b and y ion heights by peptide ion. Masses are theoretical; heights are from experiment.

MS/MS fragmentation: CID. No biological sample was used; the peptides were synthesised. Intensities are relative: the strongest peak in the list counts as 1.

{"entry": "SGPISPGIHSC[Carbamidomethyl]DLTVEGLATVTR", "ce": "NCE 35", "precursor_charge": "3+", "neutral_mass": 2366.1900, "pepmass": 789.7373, "productMz": [242.114,276.167,330.706,355.198,375.235,423.738,442.230,467.243,473.272,476.283,523.796,539.282,547.320,580.338,596.304,604.772,660.404,661.314,709.388,711.838,717.425,761.383,825.893,829.912,846.468,854.404,886.454,910.946,914.965,933.479,945.536,946.465,963.491,996.988,1007.007,1046.584,1063.549,1093.510,1097.046,1112.076,1140.586,1159.668,1208.536,1321.620,1422.668], "RelativeIntensity": [0.021,0.062,0.010,0.062,0.082,0.062,0.103,0.010,0.031,0.351,0.010,0.052,0.453,0.031,0.041,0.072,0.175,0.227,0.103,0.155,0.660,0.690,0.237,0.082,0.639,0.309,0.021,0.392,0.082,0.052,0.258,0.619,1.000,0.196,0.773,0.258,0.196,0.021,0.155,0.041,0.010,0.021,0.010,0.031,0.021], "annotation": ["b3+","y2+","y6++","b4+","y3+","y8++","b5+","b10++","y9++","y4+","y10++","b6+","y5+","y11++","b7+","b12++","y6+","b13++","b8+","b14++","y7+","y14++","b16++","y15++","y8+","b17++","y16++","b18++","y17++","b10+","y9+","b19++","y18++","b20++","y19++","y10+","y20++","b11+","b22++","y21++","y22++","y11+","b12+","b13+","b14+"]}

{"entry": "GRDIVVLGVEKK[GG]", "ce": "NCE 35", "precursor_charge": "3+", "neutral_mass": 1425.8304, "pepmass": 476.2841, "productMz": [261.156,271.158,309.184,320.692,337.695,377.235,389.251,394.237,405.745,442.241,443.771,455.279,518.293,519.801,541.309,549.848,583.848,617.362,640.378,674.383,685.412,753.462,787.467,810.483,886.536,1038.594], "RelativeIntensity": [0.090,0.020,0.180,0.170,0.290,0.540,0.110,0.620,0.280,0.050,0.080,0.250,0.430,0.070,0.180,0.020,0.050,0.260,0.710,1.000,0.020,0.180,0.120,0.140,0.040,0.020], "annotation": ["y1+","b5++","y4++","b6++","y5++","b7++","y2+","y6++","b8++","b4+","y7++","b9++","y3+","b10++","b5+","y9++","b11++","y4+","b6+","y5+","y11++","b7+","y6+","b8+","y7+","b10+"]}

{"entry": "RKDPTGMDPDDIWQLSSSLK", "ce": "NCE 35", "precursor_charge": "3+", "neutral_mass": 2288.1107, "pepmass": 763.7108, "productMz": [261.150,285.203,299.669,317.692,328.180,347.229,381.721,393.700,400.230,434.261,451.213,474.761,497.283,499.740,521.293,531.303,557.253,588.817,598.331,614.767,634.377,646.330,655.352,671.309,694.856,752.370,786.393,817.890,828.378,846.401,884.920,901.420,928.436,945.451,948.515,971.952,998.472,1002.965,1015.468,1061.599,1067.012,1072.010,1113.499,1176.626,1228.526,1291.653,1341.610,1388.706,1503.733], "RelativeIntensity": [0.020,0.030,0.030,0.020,0.140,0.040,0.030,0.050,0.200,0.100,0.930,0.060,0.050,0.040,0.350,0.050,0.180,0.040,0.090,0.510,0.450,0.050,0.110,0.890,0.500,0.150,0.170,0.030,0.330,0.060,0.220,0.800,0.200,0.310,1.000,0.080,0.060,0.060,0.150,0.290,0.030,0.140,0.050,0.180,0.070,0.040,0.070,0.410,0.020], "annotation": ["y5++","b2+","b5++","y6++","b6++","y3+","y7++","b7++","b3+","y4+","b8++","y8++","b4+","b9++","y5+","y9++","b10++","y10++","b5+","b11++","y6+","y11++","b6+","b12++","y12++","y13++","b7+","y14++","b14++","y15++","b15++","b8+","b16++","y17++","y8+","b17++","b9+","y18++","b18++","y9+","y19++","b19++","b10+","y10+","b11+","y11+","b12+","y12+","y13+"]}

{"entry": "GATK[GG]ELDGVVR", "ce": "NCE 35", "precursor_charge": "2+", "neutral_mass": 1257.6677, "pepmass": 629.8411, "productMz": [230.114,274.187,373.256,415.206,430.277,472.251,515.288,542.785,545.304,565.812,601.294,658.388,714.378,787.431,829.405,886.427,985.495,1029.569,1084.563,1130.616], "RelativeIntensity": [0.020,0.230,0.050,0.010,0.600,0.110,0.480,0.060,0.420,1.000,0.330,0.450,0.190,0.690,0.280,0.030,0.190,0.090,0.200,0.010], "annotation": ["b3+","y2+","y3+","b7++","y4+","b4+","y8++","b10++","y5+","y9++","b5+","y6+","b6+","y7+","b7+","b8+","b9+","y8+","b10+","y9+"]}

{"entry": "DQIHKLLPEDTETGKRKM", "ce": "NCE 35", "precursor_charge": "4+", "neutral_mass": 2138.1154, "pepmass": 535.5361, "productMz": [244.093,357.177,358.870,360.713,368.211,424.753,431.215,468.910,475.758,494.236,506.605,507.591,526.598,549.303,595.314,597.793,619.371,621.330,622.331,632.684,646.319,664.029,702.861,710.359,720.419,735.415,759.403,760.883,823.451,848.499,849.461], "RelativeIntensity": [0.060,0.010,0.010,0.080,0.050,0.350,0.430,0.040,0.070,0.030,0.010,0.040,0.090,0.030,0.210,0.050,0.010,0.010,0.040,0.290,1.000,0.030,0.080,0.040,0.020,0.050,0.050,0.020,0.040,0.080,0.040], "annotation": ["b2+","b3+","b9+++","y6++","b6++","b7++","y11+++","y12+++","y8++","b4+","y13+++","b13+++","b14+++","y14+++","b10++","y10++","y5+","b16+++","b5+","y16+++","y11++","b17+++","y12++","b12++","y6+","b6+","y13++","b13++","y14++","b7+","y7+"]}

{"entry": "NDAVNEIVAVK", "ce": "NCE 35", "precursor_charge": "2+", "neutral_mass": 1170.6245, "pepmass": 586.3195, "productMz": [230.077,246.181,265.189,301.114,317.218,400.183,416.287,436.266,471.785,514.226,529.371,643.268,658.413,756.352,772.456,855.421,871.525,926.458,942.562,1025.526], "RelativeIntensity": [0.220,0.070,0.010,0.450,0.230,0.310,0.150,0.020,0.030,0.100,0.150,0.070,0.130,0.080,1.000,0.150,0.430,0.090,0.370,0.240], "annotation": ["b2+","y2+","y5++","b3+","y3+","b4+","y4+","y8++","y9++","b5+","y5+","b6+","y6+","b7+","y7+","b8+","y8+","b9+","y9+","b10+"]}

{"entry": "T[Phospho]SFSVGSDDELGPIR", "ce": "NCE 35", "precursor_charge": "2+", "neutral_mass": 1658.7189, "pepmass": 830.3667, "productMz": [269.053,385.256,416.122,442.277,503.154,555.361,579.293,602.222,622.810,659.244,684.404,696.344,739.860,746.276,799.431,861.303,914.458,976.330,1001.490,1058.511,1105.372,1157.580,1218.456,1244.612,1391.680,1485.615], "RelativeIntensity": [0.010,0.140,0.020,0.390,0.040,0.150,0.040,0.040,0.030,0.020,0.110,0.050,0.020,0.010,0.160,0.040,0.140,0.040,0.160,1.000,0.020,0.180,0.020,0.120,0.040,0.030], "annotation": ["b2+","y3+","b3+","y4+","b4+","y5+","y11++","b5+","y12++","b6+","y6+","y13++","y14++","b7+","y7+","b8+","y8+","b9+","y9+","y10+","b10+","y11+","b11+","y12+","y13+","b14+"]}

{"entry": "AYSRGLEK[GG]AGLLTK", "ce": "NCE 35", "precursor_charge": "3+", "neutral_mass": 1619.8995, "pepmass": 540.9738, "productMz": [235.108,248.160,361.245,389.198,422.766,474.329,478.241,487.287,510.267,531.350,545.786,572.340,574.296,602.387,630.838,648.346,650.391,687.380,693.907,737.904,775.438,777.389,844.525,973.568], "RelativeIntensity": [0.040,0.040,0.050,0.010,0.130,0.040,0.120,0.050,0.180,0.330,0.010,0.020,0.030,0.280,0.050,0.110,0.030,0.040,1.000,0.040,0.060,0.180,0.050,0.010], "annotation": ["b2+","y2+","y3+","b7++","y7++","y4+","b4+","y8++","b8++","y5+","b9++","y10++","b10++","y6+","b11++","b6+","y11++","b12++","y12++","b13++","y13++","b7+","y7+","y8+"]}

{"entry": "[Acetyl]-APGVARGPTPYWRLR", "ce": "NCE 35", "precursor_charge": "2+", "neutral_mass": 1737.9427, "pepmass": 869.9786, "productMz": [288.203,367.198,438.235,573.314,594.336,630.383,648.330,651.357,726.381,736.418,748.410,782.923,813.455,849.458,890.500,1088.600,1109.574,1145.621,1295.653,1451.754,1564.838], "RelativeIntensity": [0.020,0.020,0.010,0.030,0.130,0.010,0.020,0.040,0.290,0.030,0.020,0.220,0.050,1.000,0.030,0.020,0.050,0.080,0.050,0.020,0.010], "annotation": ["y2+","b4+","b5+","y9++","b6+","y4+","b12++","b7+","b13++","y12++","b8+","b14++","y14++","b9+","y6+","y8+","b11+","y9+","b12+","b13+","b14+"]}